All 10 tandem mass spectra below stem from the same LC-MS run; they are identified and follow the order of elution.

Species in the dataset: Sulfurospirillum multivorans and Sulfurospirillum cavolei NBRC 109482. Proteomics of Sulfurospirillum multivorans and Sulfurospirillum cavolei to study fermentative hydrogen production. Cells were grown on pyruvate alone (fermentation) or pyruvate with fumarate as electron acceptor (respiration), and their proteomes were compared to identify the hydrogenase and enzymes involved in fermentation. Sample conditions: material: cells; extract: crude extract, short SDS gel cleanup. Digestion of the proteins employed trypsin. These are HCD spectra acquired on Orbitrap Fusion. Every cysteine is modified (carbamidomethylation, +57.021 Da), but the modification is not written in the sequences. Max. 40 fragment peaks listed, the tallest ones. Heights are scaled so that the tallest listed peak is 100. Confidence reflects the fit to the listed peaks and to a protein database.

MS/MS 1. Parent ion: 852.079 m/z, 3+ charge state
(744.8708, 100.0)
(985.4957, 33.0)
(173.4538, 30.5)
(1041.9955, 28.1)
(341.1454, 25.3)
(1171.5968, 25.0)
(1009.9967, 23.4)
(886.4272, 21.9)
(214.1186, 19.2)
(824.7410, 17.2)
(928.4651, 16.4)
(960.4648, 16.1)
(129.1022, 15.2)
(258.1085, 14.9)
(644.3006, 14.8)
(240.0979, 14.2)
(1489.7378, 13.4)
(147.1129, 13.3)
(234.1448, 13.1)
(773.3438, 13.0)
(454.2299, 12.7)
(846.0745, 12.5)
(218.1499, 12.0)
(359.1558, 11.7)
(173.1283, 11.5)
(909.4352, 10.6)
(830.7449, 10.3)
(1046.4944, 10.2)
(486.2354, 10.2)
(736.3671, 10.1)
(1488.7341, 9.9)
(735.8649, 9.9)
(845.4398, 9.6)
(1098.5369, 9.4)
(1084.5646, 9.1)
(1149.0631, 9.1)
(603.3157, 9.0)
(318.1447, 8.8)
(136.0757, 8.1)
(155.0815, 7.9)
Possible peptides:
- EQTIYGGM[Oxidation]KLEEIHSQM[Oxidation]ETVAK | 90%
Calculated monoisotopic mass: 2553.2091 Da
Bond coverage: 8 of 21
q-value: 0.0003
Organism: Sulfurospirillum multivorans
Identified fragments: y1-H2O = 129.1022, imm Y = 136.0757, y1 = 147.1129, y2 = 218.1499, b2-H2O = 240.0979, b2 = 258.1085, b3-H2O = 341.1454, b3 = 359.1558, b4-H2O = 454.2299, precursor-CH4SO^3 = 830.7449, y8-CH4SO = 845.4398, precursor-H2O^3 = 846.0745, y8 = 909.4352, y17-CH4SO^2 = 928.4651, y17^2 = 960.4648, y18-CH4SO^2 = 1009.9967, y18^2 = 1041.9955, y9 = 1046.4944, y19^2 = 1098.5369, y20^2 = 1149.0631

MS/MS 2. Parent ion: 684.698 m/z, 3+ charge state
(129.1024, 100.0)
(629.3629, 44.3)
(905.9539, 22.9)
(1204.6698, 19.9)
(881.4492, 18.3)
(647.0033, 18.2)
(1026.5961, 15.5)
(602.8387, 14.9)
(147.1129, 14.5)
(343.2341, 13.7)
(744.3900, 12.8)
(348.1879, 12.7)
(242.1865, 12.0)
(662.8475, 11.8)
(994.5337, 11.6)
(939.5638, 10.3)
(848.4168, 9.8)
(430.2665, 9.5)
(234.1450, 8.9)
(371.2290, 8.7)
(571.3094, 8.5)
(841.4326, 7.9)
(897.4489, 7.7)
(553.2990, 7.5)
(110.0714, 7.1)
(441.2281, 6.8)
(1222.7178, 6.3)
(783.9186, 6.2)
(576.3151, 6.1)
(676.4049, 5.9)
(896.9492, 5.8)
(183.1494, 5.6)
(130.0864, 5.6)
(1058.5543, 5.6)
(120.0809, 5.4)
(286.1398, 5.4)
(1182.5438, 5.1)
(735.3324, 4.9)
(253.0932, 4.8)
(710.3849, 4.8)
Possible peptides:
- IKEDFSQPILHDPAINSK | 99%
Calculated monoisotopic mass: 2051.0688 Da
Bond coverage: 13 of 17
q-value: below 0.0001
Organism: Sulfurospirillum multivorans
Identified fragments: imm H = 110.0714, imm F = 120.0809, y1-H2O = 129.1024, y1-NH3 = 130.0864, y1 = 147.1129, y2 = 234.1450, b2 = 242.1865, internal HD = 253.0932, a3 = 343.2341, y3 = 348.1879, b3 = 371.2290, y8^2 = 441.2281, internal PILHD = 576.3151, y11^2 = 602.8387, y6 = 629.3629, y17^3 = 647.0033, y13^2 = 710.3849, y7 = 744.3900, y14^2 = 783.9186, y15^2 = 841.4326, b7 = 848.4168, y8 = 881.4492, y16-H2O^2 = 896.9492, y16-NH3^2 = 897.4489, y16^2 = 905.9539, y9 = 994.5337, b9 = 1058.5543, y11 = 1204.6698

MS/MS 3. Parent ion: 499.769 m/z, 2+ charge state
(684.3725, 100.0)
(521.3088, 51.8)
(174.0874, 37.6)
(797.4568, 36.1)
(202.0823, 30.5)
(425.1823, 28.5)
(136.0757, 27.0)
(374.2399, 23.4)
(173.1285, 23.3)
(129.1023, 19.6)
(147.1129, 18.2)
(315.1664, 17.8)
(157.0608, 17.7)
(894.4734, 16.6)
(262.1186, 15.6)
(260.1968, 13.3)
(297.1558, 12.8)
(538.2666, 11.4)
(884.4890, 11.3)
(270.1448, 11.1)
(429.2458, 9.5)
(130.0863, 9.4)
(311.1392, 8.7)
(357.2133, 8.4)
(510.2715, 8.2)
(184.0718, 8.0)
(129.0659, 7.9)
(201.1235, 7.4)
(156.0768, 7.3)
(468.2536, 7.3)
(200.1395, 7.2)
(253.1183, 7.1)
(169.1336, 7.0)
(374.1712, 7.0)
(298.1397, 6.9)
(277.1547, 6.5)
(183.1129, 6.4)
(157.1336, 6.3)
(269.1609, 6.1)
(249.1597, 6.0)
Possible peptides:
- NSLYFNIK | 99%
Calculated monoisotopic mass: 997.5233 Da
Bond coverage: 7 of 7
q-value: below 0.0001
Organism: Sulfurospirillum multivorans
Identified fragments: y1-H2O = 129.1023, y1-NH3 = 130.0863, imm Y = 136.0757, y1 = 147.1129, internal SL-CO = 173.1285, a2 = 174.0874, internal SL-H2O = 183.1129, b2-H2O = 184.0718, internal SL = 201.1235, b2 = 202.0823, internal LY-CO = 249.1597, y2 = 260.1968, internal FN = 262.1186, internal LY = 277.1547, b3-H2O = 297.1558, b3-NH3 = 298.1397, internal YF = 311.1392, b3 = 315.1664, y3-NH3 = 357.2133, y3 = 374.2399, internal YFN = 425.1823, y4 = 521.3088, internal LYFN = 538.2666, y5 = 684.3725, y6 = 797.4568, y7 = 884.4890

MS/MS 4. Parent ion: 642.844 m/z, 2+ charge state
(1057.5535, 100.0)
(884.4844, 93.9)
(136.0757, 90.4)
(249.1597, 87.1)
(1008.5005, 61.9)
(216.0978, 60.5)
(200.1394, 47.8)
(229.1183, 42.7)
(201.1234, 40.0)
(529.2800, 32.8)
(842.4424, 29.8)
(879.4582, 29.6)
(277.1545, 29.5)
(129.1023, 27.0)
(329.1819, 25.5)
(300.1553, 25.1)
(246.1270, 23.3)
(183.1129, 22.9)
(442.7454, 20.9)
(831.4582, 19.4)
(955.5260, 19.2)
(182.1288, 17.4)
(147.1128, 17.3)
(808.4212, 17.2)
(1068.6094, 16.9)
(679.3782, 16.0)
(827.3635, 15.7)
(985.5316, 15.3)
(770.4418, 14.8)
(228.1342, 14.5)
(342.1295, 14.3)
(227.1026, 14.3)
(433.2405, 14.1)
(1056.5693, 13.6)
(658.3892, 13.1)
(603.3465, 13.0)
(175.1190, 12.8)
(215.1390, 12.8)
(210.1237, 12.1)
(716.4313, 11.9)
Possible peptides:
- DLATPEIIEQR | 99%
Calculated monoisotopic mass: 1283.6721 Da
Bond coverage: 5 of 10
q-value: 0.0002
Organism: Sulfurospirillum multivorans
Identified fragments: y1 = 175.1190, a2 = 201.1234, b2 = 229.1183, b3 = 300.1553, y7^2 = 442.7454, y5 = 658.3892, y7 = 884.4844, y8 = 985.5316, y9 = 1056.5693

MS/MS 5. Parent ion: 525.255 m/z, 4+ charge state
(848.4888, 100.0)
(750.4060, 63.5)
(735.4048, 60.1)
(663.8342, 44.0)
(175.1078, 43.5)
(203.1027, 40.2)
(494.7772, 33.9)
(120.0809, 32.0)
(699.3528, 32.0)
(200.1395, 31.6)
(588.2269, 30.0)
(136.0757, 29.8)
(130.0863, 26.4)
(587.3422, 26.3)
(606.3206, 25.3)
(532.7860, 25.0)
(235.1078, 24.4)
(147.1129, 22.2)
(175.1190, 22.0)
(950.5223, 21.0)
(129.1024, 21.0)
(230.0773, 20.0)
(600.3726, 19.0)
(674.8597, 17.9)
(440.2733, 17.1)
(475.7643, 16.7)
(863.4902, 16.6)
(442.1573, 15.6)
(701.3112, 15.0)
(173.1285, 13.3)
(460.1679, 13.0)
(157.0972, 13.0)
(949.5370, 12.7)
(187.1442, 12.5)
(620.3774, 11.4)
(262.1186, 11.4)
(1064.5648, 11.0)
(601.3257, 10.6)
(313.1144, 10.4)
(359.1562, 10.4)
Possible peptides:
- NDTEQLADFNSIYFHKR | 99%
Calculated monoisotopic mass: 2096.9916 Da
Bond coverage: 13 of 16
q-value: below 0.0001
Organism: Sulfurospirillum multivorans
Identified fragments: imm F = 120.0809, imm Y = 136.0757, y1 = 175.1190, b2 = 230.0773, internal FN = 262.1186, b3-H2O = 313.1144, internal TEQ = 359.1562, y3 = 440.2733, b4-H2O = 442.1573, b4 = 460.1679, y7^2 = 475.7643, y8^2 = 532.7860, y4 = 587.3422, b5 = 588.2269, y9^2 = 606.3206, y10^2 = 663.8342, y11^2 = 699.3528, b6 = 701.3112, y5 = 750.4060, y6 = 863.4902, y7 = 950.5223, y8 = 1064.5648

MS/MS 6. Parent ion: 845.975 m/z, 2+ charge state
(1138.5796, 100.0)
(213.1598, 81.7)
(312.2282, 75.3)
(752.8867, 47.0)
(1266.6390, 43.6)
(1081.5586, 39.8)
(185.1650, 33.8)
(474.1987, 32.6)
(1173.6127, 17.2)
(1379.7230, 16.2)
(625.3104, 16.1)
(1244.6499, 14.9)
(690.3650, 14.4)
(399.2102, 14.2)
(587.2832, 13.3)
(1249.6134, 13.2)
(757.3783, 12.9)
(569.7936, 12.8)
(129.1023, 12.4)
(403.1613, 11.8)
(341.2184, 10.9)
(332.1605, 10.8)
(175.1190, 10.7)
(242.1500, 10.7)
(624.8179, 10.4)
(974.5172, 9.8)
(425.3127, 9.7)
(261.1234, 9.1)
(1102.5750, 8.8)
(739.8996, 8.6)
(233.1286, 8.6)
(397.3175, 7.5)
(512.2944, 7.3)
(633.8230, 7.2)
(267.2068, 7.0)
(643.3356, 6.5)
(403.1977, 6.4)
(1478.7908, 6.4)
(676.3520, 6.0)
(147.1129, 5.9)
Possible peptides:
- IVVIQGPNLNMLSHR | 99%
Calculated monoisotopic mass: 1689.9348 Da
Bond coverage: 10 of 14
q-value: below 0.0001
Organism: Sulfurospirillum multivorans
Identified fragments: y1 = 175.1190, a2 = 185.1650, b2 = 213.1598, internal IQ = 242.1500, b3 = 312.2282, internal VIQ = 341.2184, a4 = 397.3175, y3 = 399.2102, b4 = 425.3127, y4 = 512.2944, y10^2 = 569.7936, y11-H2O^2 = 624.8179, y11-NH3^2 = 625.3104, y11^2 = 633.8230, y5 = 643.3356, y12^2 = 690.3650, y13^2 = 739.8996, y6 = 757.3783, y9 = 1081.5586, y10 = 1138.5796, y11-NH3 = 1249.6134, y11 = 1266.6390, y12 = 1379.7230, y13 = 1478.7908
Further peaks fit a co-eluting peptide: STPYAAQQAVEDALTK (2+, m/z 846.93): y1 = 147.1129, y6 = 676.3520, y9 = 974.5172, y10 = 1102.5750, y11 = 1173.6127, y12 = 1244.6499

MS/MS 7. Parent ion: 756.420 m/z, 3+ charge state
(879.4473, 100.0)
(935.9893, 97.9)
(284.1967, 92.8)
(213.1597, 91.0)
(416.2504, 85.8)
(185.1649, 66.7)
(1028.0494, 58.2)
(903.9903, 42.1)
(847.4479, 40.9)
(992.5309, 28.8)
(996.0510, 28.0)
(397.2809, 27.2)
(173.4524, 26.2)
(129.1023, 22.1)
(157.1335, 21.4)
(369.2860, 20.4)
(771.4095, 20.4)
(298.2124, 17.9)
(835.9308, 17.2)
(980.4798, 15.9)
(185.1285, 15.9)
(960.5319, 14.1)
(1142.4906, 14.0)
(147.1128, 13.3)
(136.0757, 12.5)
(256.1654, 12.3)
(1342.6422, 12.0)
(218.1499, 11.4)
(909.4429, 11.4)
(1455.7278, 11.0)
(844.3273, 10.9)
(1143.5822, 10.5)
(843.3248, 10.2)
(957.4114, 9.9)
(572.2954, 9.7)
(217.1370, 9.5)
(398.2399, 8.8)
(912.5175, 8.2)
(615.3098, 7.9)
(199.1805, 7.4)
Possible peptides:
- VLAILSEERLPGQM[Oxidation]ANIPTAK | 99%
Calculated monoisotopic mass: 2266.2355 Da
Bond coverage: 10 of 20
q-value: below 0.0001
Organism: Sulfurospirillum multivorans
Identified fragments: y1-H2O = 129.1023, y1 = 147.1128, internal LA-CO = 157.1335, internal LA = 185.1285, a2 = 185.1649, b2 = 213.1597, y2 = 218.1499, y5-H2O^2 = 256.1654, b3 = 284.1967, internal LAI = 298.2124, a4 = 369.2860, b4 = 397.2809, y4-H2O = 398.2399, y4 = 416.2504, y11^2 = 572.2954, y14^2 = 771.4095, y15^2 = 835.9308, y16-CH4SO^2 = 847.4479, y16^2 = 879.4473, y17-CH4SO^2 = 903.9903, y17^2 = 935.9893, y18-CH4SO^2 = 960.5319, y18^2 = 992.5309, y19-CH4SO^2 = 996.0510, y19^2 = 1028.0494, y11 = 1143.5822

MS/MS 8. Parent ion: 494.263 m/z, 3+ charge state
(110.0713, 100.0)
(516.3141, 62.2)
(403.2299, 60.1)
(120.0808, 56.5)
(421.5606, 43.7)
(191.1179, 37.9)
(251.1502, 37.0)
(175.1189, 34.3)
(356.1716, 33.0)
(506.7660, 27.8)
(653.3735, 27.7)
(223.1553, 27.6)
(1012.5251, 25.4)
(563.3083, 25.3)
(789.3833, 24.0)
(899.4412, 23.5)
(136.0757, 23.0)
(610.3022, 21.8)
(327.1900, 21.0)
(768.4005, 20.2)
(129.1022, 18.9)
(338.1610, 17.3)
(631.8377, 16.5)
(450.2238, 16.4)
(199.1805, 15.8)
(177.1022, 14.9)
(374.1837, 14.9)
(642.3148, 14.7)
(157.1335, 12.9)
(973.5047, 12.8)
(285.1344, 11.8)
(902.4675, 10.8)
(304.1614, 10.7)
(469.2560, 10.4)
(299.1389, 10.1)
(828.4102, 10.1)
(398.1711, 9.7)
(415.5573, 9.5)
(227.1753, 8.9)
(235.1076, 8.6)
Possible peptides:
- AFHLLMDHLVER | 99%
Calculated monoisotopic mass: 1479.7657 Da
Bond coverage: 10 of 11
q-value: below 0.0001
Organism: Sulfurospirillum multivorans
Identified fragments: imm H = 110.0713, imm F = 120.0808, y1 = 175.1189, a2 = 191.1179, internal LL-CO = 199.1805, internal HL-CO = 223.1553, internal LL = 227.1753, internal HL = 251.1502, internal FH = 285.1344, y2 = 304.1614, y5^2 = 327.1900, b3-H2O = 338.1610, b3 = 356.1716, y3 = 403.2299, y10^3 = 421.5606, y7^2 = 450.2238, b4 = 469.2560, y8^2 = 506.7660, y4 = 516.3141, y9^2 = 563.3083, y10^2 = 631.8377, y5 = 653.3735, y6 = 768.4005, b7 = 828.4102, y7 = 899.4412, y8 = 1012.5251

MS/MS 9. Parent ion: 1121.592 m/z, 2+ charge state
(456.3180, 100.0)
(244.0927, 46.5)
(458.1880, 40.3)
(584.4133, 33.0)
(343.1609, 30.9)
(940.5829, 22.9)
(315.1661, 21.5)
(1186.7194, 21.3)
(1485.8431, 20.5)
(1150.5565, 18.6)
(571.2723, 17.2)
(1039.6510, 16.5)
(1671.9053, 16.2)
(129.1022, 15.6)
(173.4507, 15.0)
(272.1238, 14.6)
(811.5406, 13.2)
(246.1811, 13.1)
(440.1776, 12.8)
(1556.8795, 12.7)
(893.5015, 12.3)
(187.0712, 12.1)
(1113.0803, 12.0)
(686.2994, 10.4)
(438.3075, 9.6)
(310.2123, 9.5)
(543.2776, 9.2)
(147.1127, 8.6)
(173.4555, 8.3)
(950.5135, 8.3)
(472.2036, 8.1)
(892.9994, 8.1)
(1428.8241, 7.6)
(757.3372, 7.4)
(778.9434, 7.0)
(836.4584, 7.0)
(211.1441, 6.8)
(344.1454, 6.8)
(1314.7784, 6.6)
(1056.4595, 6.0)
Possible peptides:
- DAGVDIDAGNQFVENIKPLVK | 99%
Calculated monoisotopic mass: 2241.1641 Da
Bond coverage: 17 of 20
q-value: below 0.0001
Organism: Sulfurospirillum multivorans
Identified fragments: y1-H2O = 129.1022, y1 = 147.1127, b2 = 187.0712, internal PL = 211.1441, b3 = 244.0927, y2 = 246.1811, internal GVD = 272.1238, internal PLV = 310.2123, a4 = 315.1661, b4 = 343.1609, internal DID = 344.1454, y4-H2O = 438.3075, b5-H2O = 440.1776, y4 = 456.3180, b5 = 458.1880, a6 = 543.2776, b6 = 571.2723, y5 = 584.4133, b7 = 686.2994, b8 = 757.3372, y14^2 = 778.9434, y7 = 811.5406, y15^2 = 836.4584, y16^2 = 892.9994, y16^2 M+1 = 893.5015, y8 = 940.5829, y17^2 = 950.5135, y9 = 1039.6510, b11 = 1056.4595, precursor-NH3^2 = 1113.0803, y10 = 1186.7194, y11 = 1314.7784, y12 = 1428.8241, y13 = 1485.8431, y14 = 1556.8795, y15 = 1671.9053

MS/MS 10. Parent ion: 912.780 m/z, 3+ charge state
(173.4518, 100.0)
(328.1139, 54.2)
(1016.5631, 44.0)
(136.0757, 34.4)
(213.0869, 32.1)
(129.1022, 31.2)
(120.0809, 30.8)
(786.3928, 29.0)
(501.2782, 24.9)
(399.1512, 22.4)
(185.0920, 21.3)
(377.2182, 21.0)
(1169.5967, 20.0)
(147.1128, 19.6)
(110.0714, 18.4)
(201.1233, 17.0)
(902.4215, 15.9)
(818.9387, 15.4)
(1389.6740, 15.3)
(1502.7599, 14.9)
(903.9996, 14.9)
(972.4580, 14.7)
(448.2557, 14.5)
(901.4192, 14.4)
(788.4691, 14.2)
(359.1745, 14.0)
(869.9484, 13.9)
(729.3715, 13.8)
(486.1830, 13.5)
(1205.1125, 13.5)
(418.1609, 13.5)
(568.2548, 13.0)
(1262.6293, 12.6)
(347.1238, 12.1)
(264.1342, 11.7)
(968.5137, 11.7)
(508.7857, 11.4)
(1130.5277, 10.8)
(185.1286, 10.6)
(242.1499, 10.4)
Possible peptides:
- DPDASVNDLAHVIEEDPMMVANLLK | 90%
Calculated monoisotopic mass: 2735.3146 Da
Bond coverage: 11 of 24
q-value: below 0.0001
Organism: Sulfurospirillum multivorans
Identified fragments: imm H = 110.0714, y1-H2O = 129.1022, y1 = 147.1128, a2 = 185.0920, internal LA = 185.1286, b2 = 213.0869, b3 = 328.1139, b4 = 399.1512, b5 = 486.1830, y9^2 = 508.7857, b11^2 = 568.2548, y7 = 788.4691, y15^2 = 869.9484, y9 = 1016.5631, y21^2 = 1169.5967, y22^2 = 1205.1125, y23^2 = 1262.6293, y12 = 1389.6740, y13 = 1502.7599